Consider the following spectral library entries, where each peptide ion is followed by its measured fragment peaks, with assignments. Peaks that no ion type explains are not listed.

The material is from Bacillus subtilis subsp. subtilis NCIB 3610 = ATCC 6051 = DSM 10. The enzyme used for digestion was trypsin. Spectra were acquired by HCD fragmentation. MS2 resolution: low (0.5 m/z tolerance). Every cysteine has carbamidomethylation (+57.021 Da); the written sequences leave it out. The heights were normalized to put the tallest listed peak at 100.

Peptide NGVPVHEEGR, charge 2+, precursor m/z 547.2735
215.13  6 y2-NH3
232.21  5 y2
243.19  6 a3
253.12  3 b3-H2O
254.07  8 b3-NH3
271.19  40 b3
314.36  22 y5²⁺
361.20  4 y3
412.26  57 y7²⁺
472.22  3 y4-H2O
490.24  8 y4
726.42  4 y6
823.38  100 y7
824.45  32 y7 M+1
ID confidence: 0.99